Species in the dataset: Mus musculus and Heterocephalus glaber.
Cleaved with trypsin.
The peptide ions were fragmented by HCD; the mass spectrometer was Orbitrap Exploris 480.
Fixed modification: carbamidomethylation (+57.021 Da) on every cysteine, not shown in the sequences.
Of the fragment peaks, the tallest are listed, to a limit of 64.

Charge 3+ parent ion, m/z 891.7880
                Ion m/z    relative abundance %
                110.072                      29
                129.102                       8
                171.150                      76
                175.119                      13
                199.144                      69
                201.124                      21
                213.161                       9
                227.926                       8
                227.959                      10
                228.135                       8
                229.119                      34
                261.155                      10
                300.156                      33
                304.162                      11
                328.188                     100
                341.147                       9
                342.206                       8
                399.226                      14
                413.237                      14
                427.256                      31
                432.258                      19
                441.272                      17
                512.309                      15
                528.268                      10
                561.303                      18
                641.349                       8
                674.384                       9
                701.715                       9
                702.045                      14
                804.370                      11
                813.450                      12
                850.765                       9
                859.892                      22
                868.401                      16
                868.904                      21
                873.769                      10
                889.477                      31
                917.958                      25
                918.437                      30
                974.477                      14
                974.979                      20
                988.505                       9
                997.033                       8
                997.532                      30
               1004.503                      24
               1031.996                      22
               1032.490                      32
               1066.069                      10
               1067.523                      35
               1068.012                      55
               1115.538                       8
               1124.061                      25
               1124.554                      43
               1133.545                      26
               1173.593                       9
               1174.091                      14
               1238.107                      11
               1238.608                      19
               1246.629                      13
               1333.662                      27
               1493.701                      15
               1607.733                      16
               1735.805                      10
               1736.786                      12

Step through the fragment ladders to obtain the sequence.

With m/z 891.7880 and charge 3+, the precursor has a neutral mass of 2672.342 Da.

y series, C-terminal residue first, counted from water plus a proton (19.018):
y1 175.119: +156.101 = R
y2 304.162: +129.043 = E
y3 432.258: +128.096 = K
y4 561.303: +129.045 = E
y5 674.384: +113.081 = L/I
y7 889.477: +215.093 = a gap that may be N + T, or Q + S (this step gives no order)
y8 1004.503: +115.026 = D
y9 1133.545: +129.042 = E
y10 1246.629: +113.084 = L/I
y11 1333.662: +87.033 = S
y12 1493.701: +160.039 = C(+57.02)
y13 1607.733: +114.032 = N
y14 1735.805: +128.072 = Q
Intact peptide (MH+) less the final y ion: 937.54 = a gap, left open

With a proton (1.007) as the starting point, the b ladder from the N-terminus reads:
b2 199.144: +198.137 = a gap consistent with V + V
b3 328.188: +129.044 = E
b4 427.256: +99.068 = V

Joining the ladders at b 427.256 and y 1735.805: 511.30 = a gap, left open

Putting the steps together: <gap 198.137>EV<gap 511.30>QNCSLED<gap 215.093>LEKER. This is not a full sequence. L is written for L/I.

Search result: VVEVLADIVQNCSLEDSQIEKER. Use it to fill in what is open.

198.137 Da is VV, whose residues add up to 198.137.
511.30 Da is LADIV, whose residues add up to 511.301.
215.093 Da is SQ, whose residues add up to 215.091.
The peptide's calculated mass is 2672.333 Da.

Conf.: near certain
Explained peaks: a2 = 171.150 | y1 = 175.119 | b2 = 199.144 | int SL = 201.124 | int VL = 213.161 | int VQ = 228.135 | int VE = 229.119 | int LAD = 300.156 | y2 = 304.162 | b3 = 328.188 | int EVL = 342.206 | int VLAD = 399.226 | b4 = 427.256 | y3 = 432.258 | int VEVL = 441.272 | y4 = 561.303 | y5 = 674.384 | y13 2+ = 804.370 | y14-NH3 2+ = 859.892 | y14 2+ = 868.401 | y14 2+ M+1 = 868.904 | y7 = 889.477 | y16 2+ = 974.477 | y16 2+ M+1 = 974.979 | y8 = 1004.503 | y17 2+ = 1031.996 | y17 2+ M+1 = 1032.490 | y9-H2O = 1115.538 | y19 2+ = 1124.061 | y19 2+ M+1 = 1124.554 | y9 = 1133.545 | y20 2+ = 1173.593 | y20 2+ M+1 = 1174.091 | y21 2+ = 1238.107 | y21 2+ M+1 = 1238.608 | y10 = 1246.629 | y11 = 1333.662 | y12 = 1493.701 | y13 = 1607.733 | y14 = 1735.805